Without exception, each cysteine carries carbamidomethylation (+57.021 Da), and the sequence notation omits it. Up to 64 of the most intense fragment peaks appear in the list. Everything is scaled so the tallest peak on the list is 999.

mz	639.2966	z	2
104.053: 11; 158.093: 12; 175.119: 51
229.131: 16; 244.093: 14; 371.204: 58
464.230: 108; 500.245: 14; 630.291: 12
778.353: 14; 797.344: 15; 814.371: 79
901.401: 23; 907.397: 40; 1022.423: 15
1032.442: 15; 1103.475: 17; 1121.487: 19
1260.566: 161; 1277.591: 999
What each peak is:
mz,ion
175.119,y1
464.230,y4
778.353,y7
907.397,y8
1022.423,y9
1121.487,y10
371.204,b3
500.245,b4
814.371,b7
901.401,b8
1032.442,b9
1103.475,b10
158.093,y1-17
229.131,y2-17
797.344,b7-17
630.291,precursor-18^2+
1277.591,precursor
104.053,imm. M
Top hit: RVDEQADSMAR (confident, 99%)
Formula: C49H84N18O20S
Error: -3.4 ppm
Cleavages seen: 8 of 10
Organism: Sordaria macrospora
Precursor neutral mass: 1276.579 Da

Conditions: The sample originates from Sordaria macrospora. Conditions of this sample: material: mycelium; medium: Sordaria Westergaard's medium with 50 nM biotin and 40 mg/L arginine; time: 4 days growth; treatment: biotin boost 10 µM, 30 min; extract: biotin affinity purification (Strep-Tactin). Protease: trypsin. Instrument for these spectra: Q Exactive HF. Multiply charged fragments may be listed at their singly charged m/z, since the data were charge-deconvoluted.